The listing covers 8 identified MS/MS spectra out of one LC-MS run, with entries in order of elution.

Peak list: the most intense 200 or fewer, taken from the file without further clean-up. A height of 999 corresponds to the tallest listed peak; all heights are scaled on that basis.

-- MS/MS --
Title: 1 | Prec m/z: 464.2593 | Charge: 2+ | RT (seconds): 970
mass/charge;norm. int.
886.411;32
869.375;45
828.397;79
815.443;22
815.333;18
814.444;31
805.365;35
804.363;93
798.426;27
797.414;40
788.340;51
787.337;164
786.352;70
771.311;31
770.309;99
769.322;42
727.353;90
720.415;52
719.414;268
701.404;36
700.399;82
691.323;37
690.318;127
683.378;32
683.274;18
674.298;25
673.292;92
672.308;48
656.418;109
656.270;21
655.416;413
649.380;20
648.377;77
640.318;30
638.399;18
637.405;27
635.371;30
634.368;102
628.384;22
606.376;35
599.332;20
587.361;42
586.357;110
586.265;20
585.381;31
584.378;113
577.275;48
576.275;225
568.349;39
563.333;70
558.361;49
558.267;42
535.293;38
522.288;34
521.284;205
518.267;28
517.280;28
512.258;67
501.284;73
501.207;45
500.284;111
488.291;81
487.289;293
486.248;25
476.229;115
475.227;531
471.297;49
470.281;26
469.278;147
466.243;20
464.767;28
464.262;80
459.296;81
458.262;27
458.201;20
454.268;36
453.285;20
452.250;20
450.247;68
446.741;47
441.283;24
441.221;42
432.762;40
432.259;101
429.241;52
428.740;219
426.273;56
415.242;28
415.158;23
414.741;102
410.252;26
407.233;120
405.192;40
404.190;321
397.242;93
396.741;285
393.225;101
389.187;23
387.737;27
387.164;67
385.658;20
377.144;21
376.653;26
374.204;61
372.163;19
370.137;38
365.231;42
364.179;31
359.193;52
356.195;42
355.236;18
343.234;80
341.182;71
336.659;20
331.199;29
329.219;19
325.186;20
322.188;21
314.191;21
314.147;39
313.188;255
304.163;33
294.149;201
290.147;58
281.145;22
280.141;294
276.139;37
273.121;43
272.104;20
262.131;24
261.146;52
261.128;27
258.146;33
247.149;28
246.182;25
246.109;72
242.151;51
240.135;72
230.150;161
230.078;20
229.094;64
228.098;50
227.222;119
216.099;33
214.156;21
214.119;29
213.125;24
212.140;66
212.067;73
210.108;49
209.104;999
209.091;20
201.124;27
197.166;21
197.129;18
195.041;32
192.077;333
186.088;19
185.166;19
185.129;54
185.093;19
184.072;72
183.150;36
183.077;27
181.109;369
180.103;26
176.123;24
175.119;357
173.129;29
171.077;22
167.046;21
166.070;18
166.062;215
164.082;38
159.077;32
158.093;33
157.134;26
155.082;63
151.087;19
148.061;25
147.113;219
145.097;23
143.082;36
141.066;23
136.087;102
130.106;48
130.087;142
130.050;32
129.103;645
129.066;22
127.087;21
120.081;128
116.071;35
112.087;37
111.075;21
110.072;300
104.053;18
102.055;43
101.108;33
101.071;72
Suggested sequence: AHAIQIM[+15.9949]K 99%
Ions assigned:
y1: 147.113
y2: 294.149
y3: 407.233
y4: 535.293
y5: 648.377
y6: 719.414
y7 2+: 428.740
b2: 209.104
b3: 280.141
b4: 393.225
b5: 521.284
b5 2+: 261.146
b6: 634.368
y1-H2O: 129.103
y1-NH3: 130.087
y2-CH4SO: 230.150
y2-H2O: 276.139
y3-CH4SO: 343.234
y4-CH4SO: 471.297
y4-H2O: 517.280
y4-NH3: 518.267
y5-CH4SO: 584.378
y6-CH4SO: 655.416
y7-CH4SO 2+: 396.741
a2: 181.109
a4: 365.231
a6: 606.376
precursor-CH4SO 2+: 432.259
precursor 2+: 464.262
internal AIQ: 313.188
internal HAI: 322.188
internal IQI: 355.236
internal QIM[+15.9949]: 389.187
internal AIQI: 426.273
internal HAIQ: 450.247
Imm-Q: 101.071
Imm-K: 101.108
Imm-M: 104.053
Imm-H: 110.072
Imm-H 13C: 111.075
y1-H2O 13C: 130.106
b2 13C: 210.108
b3 13C: 281.145
internal AIQ 13C: 314.191
y7-CH4SO 2+ 13C: 397.242
y7 2+ 13C: 429.241
precursor-CH4SO 2+ 13C: 432.762
precursor 2+ 13C: 464.767
b5 13C: 522.288
y5-CH4SO 13C: 585.381
b6 13C: 635.371
y5 13C: 649.380
y6-CH4SO 13C: 656.418
y6 13C: 720.415

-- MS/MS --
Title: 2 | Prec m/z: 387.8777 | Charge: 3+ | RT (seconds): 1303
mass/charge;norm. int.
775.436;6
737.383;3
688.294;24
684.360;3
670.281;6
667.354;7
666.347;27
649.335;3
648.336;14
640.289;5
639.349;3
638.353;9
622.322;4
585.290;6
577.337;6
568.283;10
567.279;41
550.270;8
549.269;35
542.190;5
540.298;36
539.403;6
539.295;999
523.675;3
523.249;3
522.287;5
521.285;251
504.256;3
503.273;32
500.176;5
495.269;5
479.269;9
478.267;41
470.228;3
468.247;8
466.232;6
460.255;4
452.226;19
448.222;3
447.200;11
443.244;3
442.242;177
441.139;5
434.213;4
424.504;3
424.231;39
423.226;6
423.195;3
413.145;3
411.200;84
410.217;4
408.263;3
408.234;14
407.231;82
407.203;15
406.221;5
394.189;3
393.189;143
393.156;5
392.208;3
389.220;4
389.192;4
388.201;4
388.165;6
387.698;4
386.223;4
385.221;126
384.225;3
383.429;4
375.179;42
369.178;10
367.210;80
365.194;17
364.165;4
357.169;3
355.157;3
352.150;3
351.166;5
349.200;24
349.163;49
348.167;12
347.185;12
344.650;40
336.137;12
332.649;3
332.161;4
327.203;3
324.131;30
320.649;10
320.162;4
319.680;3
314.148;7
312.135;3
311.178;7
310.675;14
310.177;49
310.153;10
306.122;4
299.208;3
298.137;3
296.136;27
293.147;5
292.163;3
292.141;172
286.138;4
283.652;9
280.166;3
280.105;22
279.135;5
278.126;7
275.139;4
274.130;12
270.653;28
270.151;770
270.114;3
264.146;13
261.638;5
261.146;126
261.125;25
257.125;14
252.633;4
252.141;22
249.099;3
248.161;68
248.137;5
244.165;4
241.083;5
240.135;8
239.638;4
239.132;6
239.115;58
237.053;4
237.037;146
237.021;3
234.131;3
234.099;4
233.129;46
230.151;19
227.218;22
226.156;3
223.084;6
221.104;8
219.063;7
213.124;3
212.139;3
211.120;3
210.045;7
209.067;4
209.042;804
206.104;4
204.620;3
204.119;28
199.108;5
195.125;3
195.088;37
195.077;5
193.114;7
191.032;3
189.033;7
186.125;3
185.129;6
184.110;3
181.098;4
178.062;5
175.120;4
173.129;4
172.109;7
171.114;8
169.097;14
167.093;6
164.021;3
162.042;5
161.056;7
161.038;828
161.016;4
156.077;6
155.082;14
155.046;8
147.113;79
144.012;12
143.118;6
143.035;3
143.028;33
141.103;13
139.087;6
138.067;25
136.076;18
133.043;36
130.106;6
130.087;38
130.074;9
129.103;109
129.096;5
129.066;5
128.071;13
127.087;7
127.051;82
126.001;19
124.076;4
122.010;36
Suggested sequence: EEKPTVAPYK 90%
Ions assigned:
y1: 147.113
y2: 310.177
y3: 407.231
y3 2+: 204.119
y4: 478.267
y4 2+: 239.638
y5: 577.337
y7: 775.436
b5: 585.290
b6: 684.360
y1-H2O: 129.103
y1-NH3: 130.087
y3-H2O: 389.220
y4-H2O: 460.255
b2-H2O: 241.083
b3-H2O: 369.178
b4-H2O: 466.232
b5-H2O: 567.279
b6-H2O: 666.347
b7-H2O: 737.383
Imm-Y: 136.076
y1-H2O 13C: 130.106
y3 2+ 13C: 204.620
y2 13C: 311.178
y3 13C: 408.234
y4 13C: 479.269
b5-H2O 13C: 568.283
b6-H2O 13C: 667.354

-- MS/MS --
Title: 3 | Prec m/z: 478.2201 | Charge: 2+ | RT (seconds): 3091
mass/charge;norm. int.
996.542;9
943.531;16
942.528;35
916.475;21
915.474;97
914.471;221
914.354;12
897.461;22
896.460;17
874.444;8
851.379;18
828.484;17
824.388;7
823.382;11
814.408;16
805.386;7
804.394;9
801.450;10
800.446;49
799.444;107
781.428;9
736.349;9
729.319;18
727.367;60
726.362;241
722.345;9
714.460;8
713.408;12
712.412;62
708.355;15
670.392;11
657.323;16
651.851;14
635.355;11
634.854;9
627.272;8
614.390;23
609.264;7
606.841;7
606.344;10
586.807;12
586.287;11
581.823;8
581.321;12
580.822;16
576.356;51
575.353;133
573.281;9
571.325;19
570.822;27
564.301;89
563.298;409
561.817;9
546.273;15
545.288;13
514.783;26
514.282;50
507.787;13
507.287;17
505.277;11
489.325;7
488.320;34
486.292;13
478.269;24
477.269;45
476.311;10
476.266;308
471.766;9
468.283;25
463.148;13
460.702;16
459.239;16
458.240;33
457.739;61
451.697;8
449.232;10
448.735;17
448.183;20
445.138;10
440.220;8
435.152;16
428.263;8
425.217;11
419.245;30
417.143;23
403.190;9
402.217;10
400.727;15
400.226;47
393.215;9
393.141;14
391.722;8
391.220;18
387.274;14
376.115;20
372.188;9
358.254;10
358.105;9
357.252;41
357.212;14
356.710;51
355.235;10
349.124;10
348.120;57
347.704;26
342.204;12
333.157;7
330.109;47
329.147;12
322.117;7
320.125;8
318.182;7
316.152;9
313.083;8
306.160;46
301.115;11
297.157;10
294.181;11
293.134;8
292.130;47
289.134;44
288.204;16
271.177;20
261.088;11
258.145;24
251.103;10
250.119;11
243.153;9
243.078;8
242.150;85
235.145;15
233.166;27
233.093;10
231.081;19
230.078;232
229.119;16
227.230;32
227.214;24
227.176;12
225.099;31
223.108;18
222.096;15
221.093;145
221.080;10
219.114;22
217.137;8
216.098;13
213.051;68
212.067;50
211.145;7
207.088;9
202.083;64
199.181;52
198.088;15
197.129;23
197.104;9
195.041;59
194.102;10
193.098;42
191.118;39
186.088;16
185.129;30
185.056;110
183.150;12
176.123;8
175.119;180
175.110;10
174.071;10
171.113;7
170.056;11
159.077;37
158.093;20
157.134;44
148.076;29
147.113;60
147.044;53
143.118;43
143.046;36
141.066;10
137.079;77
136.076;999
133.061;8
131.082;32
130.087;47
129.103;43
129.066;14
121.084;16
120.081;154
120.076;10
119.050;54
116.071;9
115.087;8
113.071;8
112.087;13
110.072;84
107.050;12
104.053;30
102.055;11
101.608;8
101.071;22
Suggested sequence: DNYSGLMR 99%
Ions assigned:
y1: 175.119
y2: 306.160
y3: 419.245
y4: 476.266
y5: 563.298
y6: 726.362
b2: 230.078
b3: 393.141
y1-NH3: 158.093
y2-NH3: 289.134
y3-NH3: 402.217
y5-H2O: 545.288
y5-NH3: 546.273
y6-H2O: 708.355
y7-NH3: 823.382
b2-H2O: 212.067
b2-NH3: 213.051
b3-NH3: 376.115
b4-NH3: 463.148
a2: 202.083
internal GL-CO: 143.118
internal GL: 171.113
internal YS-CO: 223.108
internal YS-H2O: 233.093
internal YS: 251.103
internal SGL: 258.145
Imm-M: 104.053
Imm-R-NH3: 112.087
Imm-Y: 136.076
Imm-Y 13C: 137.079
y1 13C: 176.123
b2 13C: 231.081
y4 13C: 477.269
y4 13C2: 478.269
y5 13C: 564.301
y6 13C: 727.367
y7-NH3 13C: 824.388
Likely co-fragmented peptide: YGALIDSHSTVIR, charge 3, m/z 477.92; its peaks: b2 221.093, y2 288.204, b3 292.130, y3 387.274, y4 488.320, y5 575.353, y6 712.412, y7 799.444, y8 914.471

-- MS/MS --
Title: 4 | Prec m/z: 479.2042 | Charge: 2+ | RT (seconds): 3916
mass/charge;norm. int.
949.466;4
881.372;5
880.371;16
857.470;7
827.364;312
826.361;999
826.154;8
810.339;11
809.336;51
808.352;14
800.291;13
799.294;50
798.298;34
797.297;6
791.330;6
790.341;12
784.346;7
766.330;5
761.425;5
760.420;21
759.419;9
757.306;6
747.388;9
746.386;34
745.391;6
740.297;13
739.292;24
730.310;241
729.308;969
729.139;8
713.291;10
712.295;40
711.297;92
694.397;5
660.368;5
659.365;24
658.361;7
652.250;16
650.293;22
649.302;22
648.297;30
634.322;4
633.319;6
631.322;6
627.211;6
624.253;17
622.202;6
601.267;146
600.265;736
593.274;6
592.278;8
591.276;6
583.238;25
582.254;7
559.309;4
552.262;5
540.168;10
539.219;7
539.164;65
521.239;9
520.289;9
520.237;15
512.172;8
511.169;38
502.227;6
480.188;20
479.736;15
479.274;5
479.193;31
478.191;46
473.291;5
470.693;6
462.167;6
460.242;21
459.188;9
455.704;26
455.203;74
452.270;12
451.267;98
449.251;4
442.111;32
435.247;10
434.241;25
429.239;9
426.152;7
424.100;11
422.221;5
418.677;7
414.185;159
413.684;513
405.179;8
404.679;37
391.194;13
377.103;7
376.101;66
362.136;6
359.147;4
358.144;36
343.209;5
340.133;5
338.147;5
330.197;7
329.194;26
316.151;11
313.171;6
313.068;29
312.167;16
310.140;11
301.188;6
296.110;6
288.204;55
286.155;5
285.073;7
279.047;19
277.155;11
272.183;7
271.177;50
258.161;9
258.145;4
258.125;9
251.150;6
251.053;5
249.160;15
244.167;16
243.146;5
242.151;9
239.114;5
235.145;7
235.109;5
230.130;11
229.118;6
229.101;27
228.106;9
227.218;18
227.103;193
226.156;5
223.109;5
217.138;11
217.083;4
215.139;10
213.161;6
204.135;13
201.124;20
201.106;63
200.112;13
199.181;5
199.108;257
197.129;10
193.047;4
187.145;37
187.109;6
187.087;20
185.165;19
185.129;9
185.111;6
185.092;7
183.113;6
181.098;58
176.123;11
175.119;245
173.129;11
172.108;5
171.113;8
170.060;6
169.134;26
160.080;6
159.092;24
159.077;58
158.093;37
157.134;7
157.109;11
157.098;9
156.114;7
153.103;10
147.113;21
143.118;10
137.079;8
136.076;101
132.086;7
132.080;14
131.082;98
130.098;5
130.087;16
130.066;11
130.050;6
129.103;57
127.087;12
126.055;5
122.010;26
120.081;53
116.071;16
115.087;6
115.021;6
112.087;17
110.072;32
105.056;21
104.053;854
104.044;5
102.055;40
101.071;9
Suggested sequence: MPEC[+45.9877]YIR 90%
Ions assigned:
y1: 175.119
y2: 288.204
y3: 451.267
y4: 600.265
y5: 729.308
y6: 826.361
y6 2+: 413.684
b2: 229.101
b3: 358.144
y1-H2O: 157.109
y1-NH3: 158.093
y2-NH3: 271.177
y3-NH3: 434.241
y4-H2O: 582.254
y4-NH3: 583.238
y5-H2O: 711.297
y6-H2O: 808.352
y6-NH3: 809.336
y6-H2O 2+: 404.679
b3-H2O: 340.133
a2: 201.106
precursor-NH3 2+: 470.693
internal PE-CO: 199.108
internal PE: 227.103
internal YI-CO: 249.160
internal EC[+45.9877]-CO: 251.053
internal YI: 277.155
internal EC[+45.9877]: 279.047
internal C[+45.9877]Y-CO: 285.073
internal C[+45.9877]Y: 313.068
internal PEC[+45.9877]: 376.101
internal EC[+45.9877]Y-H2O: 424.100
internal C[+45.9877]YI: 426.152
internal EC[+45.9877]Y: 442.111
internal PEC[+45.9877]Y: 539.164
internal PEC[+45.9877]YI: 652.250
Imm-E: 102.055
Imm-M: 104.053
Imm-R-NH3: 112.087
Imm-Y: 136.076
Imm-M 13C: 105.056
Imm-Y 13C: 137.079
y1 13C: 176.123
internal PE-CO 13C: 200.112
internal PE 13C: 228.106
y2-NH3 13C: 272.183
b3 13C: 359.147
internal PEC[+45.9877] 13C: 377.103
y6-H2O 2+ 13C: 405.179
y6 2+ 13C: 414.185
y3-NH3 13C: 435.247
y3 13C: 452.270
internal PEC[+45.9877]Y 13C: 540.168
y4 13C: 601.267
y5-H2O 13C: 712.295
y5 13C: 730.310
y6-NH3 13C: 810.339
y6 13C: 827.364

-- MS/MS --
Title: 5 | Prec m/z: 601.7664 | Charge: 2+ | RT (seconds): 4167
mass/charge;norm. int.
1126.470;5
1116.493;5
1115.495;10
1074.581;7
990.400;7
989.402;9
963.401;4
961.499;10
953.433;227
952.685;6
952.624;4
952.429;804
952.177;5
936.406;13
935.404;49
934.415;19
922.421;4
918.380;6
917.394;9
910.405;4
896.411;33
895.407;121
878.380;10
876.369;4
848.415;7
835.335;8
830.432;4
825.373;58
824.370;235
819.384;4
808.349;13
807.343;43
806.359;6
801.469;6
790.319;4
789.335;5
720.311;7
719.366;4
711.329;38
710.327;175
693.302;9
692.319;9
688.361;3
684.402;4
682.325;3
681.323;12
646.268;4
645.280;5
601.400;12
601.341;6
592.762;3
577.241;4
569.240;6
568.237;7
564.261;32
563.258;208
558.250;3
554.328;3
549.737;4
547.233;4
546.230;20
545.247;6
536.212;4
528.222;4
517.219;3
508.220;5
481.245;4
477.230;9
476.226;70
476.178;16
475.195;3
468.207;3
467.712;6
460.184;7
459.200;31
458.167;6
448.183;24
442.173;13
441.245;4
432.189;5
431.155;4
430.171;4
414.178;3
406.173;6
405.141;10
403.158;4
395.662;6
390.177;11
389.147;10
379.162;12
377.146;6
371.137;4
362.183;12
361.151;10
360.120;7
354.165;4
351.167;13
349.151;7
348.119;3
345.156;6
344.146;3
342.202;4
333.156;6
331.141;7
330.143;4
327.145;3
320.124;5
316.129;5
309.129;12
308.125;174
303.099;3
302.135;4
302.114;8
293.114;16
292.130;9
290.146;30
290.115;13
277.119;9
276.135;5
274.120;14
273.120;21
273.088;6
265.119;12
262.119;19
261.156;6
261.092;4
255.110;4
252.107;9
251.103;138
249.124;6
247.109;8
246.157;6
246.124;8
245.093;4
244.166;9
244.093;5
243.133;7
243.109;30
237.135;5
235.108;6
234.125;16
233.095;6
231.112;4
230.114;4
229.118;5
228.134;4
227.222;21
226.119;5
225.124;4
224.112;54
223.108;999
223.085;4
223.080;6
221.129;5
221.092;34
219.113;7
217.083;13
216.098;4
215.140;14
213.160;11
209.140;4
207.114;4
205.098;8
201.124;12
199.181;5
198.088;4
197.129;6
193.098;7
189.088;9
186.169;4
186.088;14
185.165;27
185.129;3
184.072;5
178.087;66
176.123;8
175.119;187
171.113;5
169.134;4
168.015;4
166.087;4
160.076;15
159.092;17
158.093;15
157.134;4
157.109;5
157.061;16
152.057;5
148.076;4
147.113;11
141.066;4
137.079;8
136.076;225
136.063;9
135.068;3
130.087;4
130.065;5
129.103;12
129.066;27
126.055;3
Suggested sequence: SYGANFSWDR 99%
Ions assigned:
y1: 175.119
y2: 290.146
y3: 476.226
y4: 563.258
y5: 710.327
y6: 824.370
y7: 895.407
y8: 952.429
y9: 1115.495
y9 2+: 558.250
b2: 251.103
b3: 308.125
b4: 379.162
y1-H2O: 157.109
y1-NH3: 158.093
y2-NH3: 273.120
y3-NH3: 459.200
y4-H2O: 545.247
y4-NH3: 546.230
y5-H2O: 692.319
y5-NH3: 693.302
y6-H2O: 806.359
y6-NH3: 807.343
y7-NH3: 878.380
y8-H2O: 934.415
y8-NH3: 935.404
y8-H2O 2+: 467.712
y8-NH3 2+: 468.207
y9-NH3 2+: 549.737
b2-H2O: 233.095
b3-H2O: 290.115
b4-H2O: 361.151
b5-H2O: 475.195
b5-NH3: 476.178
a2: 223.108
a4: 351.167
precursor-H2O 2+: 592.762
internal GA: 129.066
internal AN: 186.088
internal YG-CO: 193.098
internal FS-CO: 207.114
internal YG: 221.092
internal NF-CO: 234.125
internal FS: 235.108
internal GAN: 243.109
internal SW-CO: 246.124
internal NF: 262.119
internal SW: 274.120
internal YGA: 292.130
internal WD: 302.114
internal NFS-H2O: 331.141
internal ANF: 333.156
internal NFS: 349.151
internal SWD-H2O: 371.137
internal SWD: 389.147
internal GANF: 390.177
internal YGAN: 406.173
internal FSWD: 536.212
Imm-Y: 136.076
Imm-W: 159.092
Imm-Y 13C: 137.079
y1 13C: 176.123
a2 13C: 224.112
b2 13C: 252.107
b3 13C: 309.129
y3 13C: 477.230
y4-NH3 13C: 547.233
y4 13C: 564.261
y5 13C: 711.329
y6-NH3 13C: 808.349
y6 13C: 825.373
y7 13C: 896.411
y8-NH3 13C: 936.406
y8 13C: 953.433
y9 13C: 1116.493

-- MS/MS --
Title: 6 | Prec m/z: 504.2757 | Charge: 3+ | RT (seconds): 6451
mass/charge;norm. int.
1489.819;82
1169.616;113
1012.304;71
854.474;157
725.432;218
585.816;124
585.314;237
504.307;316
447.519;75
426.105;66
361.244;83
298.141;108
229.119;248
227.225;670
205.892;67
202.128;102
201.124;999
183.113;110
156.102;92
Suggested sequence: DLIDSLEHNLTLK 90%
Ions assigned:
y3: 361.244
y6: 725.432
y7: 854.474
y10: 1169.616
y10 2+: 585.314
b2: 229.119
a2: 201.124
a2 13C: 202.128
y10 2+ 13C: 585.816

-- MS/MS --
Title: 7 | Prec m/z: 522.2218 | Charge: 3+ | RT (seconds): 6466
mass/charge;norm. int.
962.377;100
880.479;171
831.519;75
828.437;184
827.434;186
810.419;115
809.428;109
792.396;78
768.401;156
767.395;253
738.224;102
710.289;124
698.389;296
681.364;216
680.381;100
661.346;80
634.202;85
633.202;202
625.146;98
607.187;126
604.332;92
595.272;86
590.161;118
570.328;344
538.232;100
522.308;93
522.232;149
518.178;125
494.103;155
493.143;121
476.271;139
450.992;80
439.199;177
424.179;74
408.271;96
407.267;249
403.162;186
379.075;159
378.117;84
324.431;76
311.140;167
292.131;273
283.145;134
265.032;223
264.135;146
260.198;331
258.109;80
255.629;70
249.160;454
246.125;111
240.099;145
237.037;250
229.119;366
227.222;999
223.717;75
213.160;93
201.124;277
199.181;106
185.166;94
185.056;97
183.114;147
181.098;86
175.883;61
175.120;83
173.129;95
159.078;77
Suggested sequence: IDC[+45.9877]DNMEQYFIK 90%
Ions assigned:
y2: 260.198
y3: 407.267
y4: 570.328
y5: 698.389
y6: 827.434
b2: 229.119
b3: 378.117
b4: 493.143
b5: 607.187
b6: 738.224
y5-NH3: 681.364
y6-H2O: 809.428
b5-NH3: 590.161
a2: 201.124
internal C[+45.9877]DN: 379.075
internal QYF: 439.199
internal DC[+45.9877]DN: 494.103
y3 13C: 408.271
y6 13C: 828.437

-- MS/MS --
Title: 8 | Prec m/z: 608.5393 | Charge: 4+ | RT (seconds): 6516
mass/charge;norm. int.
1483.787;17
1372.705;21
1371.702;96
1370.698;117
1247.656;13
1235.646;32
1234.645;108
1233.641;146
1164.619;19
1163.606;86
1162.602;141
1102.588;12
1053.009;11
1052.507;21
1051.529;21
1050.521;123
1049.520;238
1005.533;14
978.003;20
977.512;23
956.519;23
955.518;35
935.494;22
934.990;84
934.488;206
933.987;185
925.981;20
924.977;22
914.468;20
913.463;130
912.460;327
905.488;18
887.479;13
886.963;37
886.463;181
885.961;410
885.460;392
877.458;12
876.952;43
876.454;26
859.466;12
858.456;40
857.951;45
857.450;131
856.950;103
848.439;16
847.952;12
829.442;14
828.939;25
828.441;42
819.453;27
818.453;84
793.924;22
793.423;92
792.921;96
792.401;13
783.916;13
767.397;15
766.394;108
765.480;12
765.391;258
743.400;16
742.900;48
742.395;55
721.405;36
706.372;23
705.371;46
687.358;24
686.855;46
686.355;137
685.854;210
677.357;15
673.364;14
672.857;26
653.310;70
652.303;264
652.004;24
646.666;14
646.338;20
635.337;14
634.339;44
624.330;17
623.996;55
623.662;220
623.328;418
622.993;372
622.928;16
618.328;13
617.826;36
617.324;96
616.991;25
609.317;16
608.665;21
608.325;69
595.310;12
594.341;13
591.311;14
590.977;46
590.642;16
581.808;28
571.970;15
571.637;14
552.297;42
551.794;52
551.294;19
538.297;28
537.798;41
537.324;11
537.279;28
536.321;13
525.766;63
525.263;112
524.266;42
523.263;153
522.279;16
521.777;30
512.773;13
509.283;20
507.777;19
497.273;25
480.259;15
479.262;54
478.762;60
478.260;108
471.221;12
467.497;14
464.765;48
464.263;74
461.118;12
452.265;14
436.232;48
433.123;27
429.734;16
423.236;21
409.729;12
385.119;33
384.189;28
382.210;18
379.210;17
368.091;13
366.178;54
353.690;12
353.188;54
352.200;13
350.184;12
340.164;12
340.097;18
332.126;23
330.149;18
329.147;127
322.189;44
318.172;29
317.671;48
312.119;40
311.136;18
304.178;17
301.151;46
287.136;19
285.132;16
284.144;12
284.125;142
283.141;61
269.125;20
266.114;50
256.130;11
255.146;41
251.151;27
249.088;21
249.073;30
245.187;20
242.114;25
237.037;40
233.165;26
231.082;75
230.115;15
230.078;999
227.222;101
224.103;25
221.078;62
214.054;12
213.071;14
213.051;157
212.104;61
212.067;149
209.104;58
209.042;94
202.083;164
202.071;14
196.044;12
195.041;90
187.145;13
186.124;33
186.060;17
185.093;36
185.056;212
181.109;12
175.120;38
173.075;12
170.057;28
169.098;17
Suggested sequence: DNVC[+45.9877]SPGGATIHALHFLESGGFR 90%
Ions assigned:
y1: 175.120
y2: 322.189
y3: 379.210
y4: 436.232
y5: 523.263
y6: 652.303
y7: 765.391
y8: 912.460
y9: 1049.520
y9 2+: 525.263
y10: 1162.602
y10 2+: 581.808
y11: 1233.641
y11 2+: 617.324
y12: 1370.698
y12 2+: 685.854
y13: 1483.787
y13 2+: 742.395
y14 2+: 792.921
y15 2+: 828.441
y16 2+: 856.950
y16 3+: 571.637
y17 2+: 885.460
y17 3+: 590.642
y18 2+: 933.987
y18 3+: 622.993
y19 2+: 977.512
y19 3+: 652.004
b2: 230.078
b3: 329.147
y2-H2O: 304.178
y14-H2O 2+: 783.916
y16-H2O 2+: 847.952
y16-NH3 2+: 848.439
y17-H2O 2+: 876.454
y17-NH3 2+: 876.952
y18-H2O 2+: 924.977
b2-H2O: 212.067
b2-NH3: 213.051
b3-H2O: 311.136
b3-NH3: 312.119
b4-NH3: 461.118
a2: 202.083
a3: 301.151
internal HA-CO: 181.109
internal SP: 185.093
internal C[+45.9877]S-CO: 209.042
internal HA: 209.104
internal PGG: 212.104
internal VC[+45.9877]-CO: 221.078
internal SPG-H2O: 224.103
internal GAT: 230.115
internal C[+45.9877]S: 237.037
internal SPG: 242.114
internal VC[+45.9877]: 249.073
internal IH: 251.151
internal PGGA: 283.141
internal GGAT: 287.136
internal TIH: 352.200
internal PGGAT: 384.189
internal ATIH: 423.236
internal PGGATI: 497.273
b2-H2O 13C: 213.071
b2-NH3 13C: 214.054
b2 13C: 231.082
internal PGGA 13C: 284.144
b3 13C: 330.149
y5 13C: 524.266
y9 2+ 13C: 525.766
y16 3+ 13C: 571.970
y11 2+ 13C: 617.826
y11 2+ 13C2: 618.328
y18 3+ 13C: 623.328
y18 3+ 13C2: 623.662
y18 3+ 13C3: 623.996
y6 13C: 653.310
y12 2+ 13C: 686.355
y12 2+ 13C2: 686.855
y12 2+ 13C3: 687.358
y13 2+ 13C: 742.900
y13 2+ 13C2: 743.400
y7 13C: 766.394
y7 13C2: 767.397
y14 2+ 13C: 793.423
y14 2+ 13C2: 793.924
y15 2+ 13C: 828.939
y15 2+ 13C2: 829.442
y16 2+ 13C: 857.450
y16 2+ 13C2: 857.951
y16 2+ 13C3: 858.456
y17-NH3 2+ 13C: 877.458
y17 2+ 13C: 885.961
y17 2+ 13C2: 886.463
y17 2+ 13C3: 886.963
y8 13C: 913.463
y8 13C2: 914.468
y18 2+ 13C: 934.488
y18 2+ 13C2: 934.990
y18 2+ 13C3: 935.494
y9 13C: 1050.521
y9 13C2: 1051.529
y10 13C: 1163.606
y10 13C2: 1164.619
y11 13C: 1234.645
y11 13C2: 1235.646
y12 13C: 1371.702
y12 13C2: 1372.705

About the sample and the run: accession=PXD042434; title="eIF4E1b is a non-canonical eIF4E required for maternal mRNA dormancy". Sample origin: Danio rerio. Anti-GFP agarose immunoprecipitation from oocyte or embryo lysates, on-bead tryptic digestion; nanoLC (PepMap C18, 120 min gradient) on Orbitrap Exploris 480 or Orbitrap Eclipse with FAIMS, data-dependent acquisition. The peptides result from digestion with trypsin. MS2 fragmentation method: HCD.